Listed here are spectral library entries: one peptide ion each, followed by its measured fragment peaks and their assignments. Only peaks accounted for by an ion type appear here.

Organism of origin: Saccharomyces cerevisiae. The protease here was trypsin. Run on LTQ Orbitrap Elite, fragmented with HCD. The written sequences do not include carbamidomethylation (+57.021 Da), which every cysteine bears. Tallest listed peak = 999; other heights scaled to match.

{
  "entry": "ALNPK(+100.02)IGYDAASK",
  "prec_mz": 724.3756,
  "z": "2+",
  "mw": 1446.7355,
  "msms": [[157.133,135,"a2"],[185.129,178,"b2"],[299.173,203,"b3"],[326.171,59,"int PK(+100.02)"],[376.219,39,"y4"],[440.212,59,"int NPK(+100.02)"],[526.765,38,"y9(2+)"],[553.301,44,"int LNPK(+100.02)"],[575.293,999,"y10(2+)"],[632.315,513,"y11(2+)"],[711.330,408,"y7"],[715.375,62,"precursor-H2O(2+)"],[715.869,99,"precursor-NH3(2+)"],[824.420,219,"y8"],[1052.527,83,"y9"],[1149.578,767,"y10"]]
}
Match confidence: strong

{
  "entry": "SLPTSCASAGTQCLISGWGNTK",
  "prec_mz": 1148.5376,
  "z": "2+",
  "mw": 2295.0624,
  "msms": [[199.106,51,"int PT"],[419.224,156,"y4"],[517.208,61,"int PTSCA"],[605.303,52,"y5"],[662.324,126,"y6"],[749.359,355,"y7"],[857.381,36,"b9-H2O"],[862.448,94,"y8"],[875.406,35,"b9"],[949.437,39,"y18(2+)"],[975.529,53,"y9"],[1039.487,132,"y20-H2O(2+)"],[1039.974,199,"y20-NH3(2+)"],[1048.480,999,"y20(2+)"],[1135.565,89,"y10"],[1140.039,115,"precursor-NH3(2+)"],[1263.624,93,"y11"],[1347.616,58,"y12-NH3"],[1364.678,86,"y12"],[1421.686,349,"y13"],[1492.719,151,"y14"],[1547.727,108,"b15"],[1579.750,231,"y15"],[1650.803,144,"y16"],[1810.838,62,"y17"],[1877.845,60,"b18"]]
}
Match confidence: very strong

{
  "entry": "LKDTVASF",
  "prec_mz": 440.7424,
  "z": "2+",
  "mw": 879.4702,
  "msms": [[120.081,457,"F immonium"],[166.086,999,"y1"],[235.109,97,"y2-H2O"],[242.186,94,"b2"],[253.118,861,"y2"],[324.158,137,"y3"],[557.330,173,"b5"],[628.370,429,"b6"],[697.393,179,"b7-H2O"],[715.402,352,"b7"],[749.393,104,"y7-H2O"]]
}
Match confidence: strong

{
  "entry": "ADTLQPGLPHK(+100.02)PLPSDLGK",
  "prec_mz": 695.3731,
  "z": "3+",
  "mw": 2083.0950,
  "msms": [[187.071,25,"b2"],[187.144,20,"int TL-CO"],[204.135,26,"y2"],[211.143,11,"int LP"],[215.138,21,"int TL"],[242.150,21,"int LQ"],[268.166,14,"int PGL"],[270.109,72,"b3-H2O"],[288.119,169,"b3"],[317.221,12,"y3"],[343.197,27,"int TLQ"],[373.208,45,"a4"],[383.193,92,"b4-H2O"],[401.205,71,"b4"],[511.249,48,"b5-H2O"],[529.264,72,"b5"],[616.336,35,"y6"],[644.850,110,"y11(2+)"],[689.365,29,"precursor-H2O(3+)"],[729.901,47,"y13(2+)"],[730.397,49,"y13(2+) iso1"],[769.433,21,"y14-H2O(2+)"],[769.922,17,"y14-NH3(2+)"],[778.429,999,"y14(2+)"],[826.468,77,"y8"],[833.452,71,"y15-H2O(2+)"],[833.948,235,"y15-NH3(2+)"],[842.458,89,"y15(2+)"],[898.998,51,"y16(2+)"],[949.527,22,"y17(2+)"]]
}
Match confidence: strong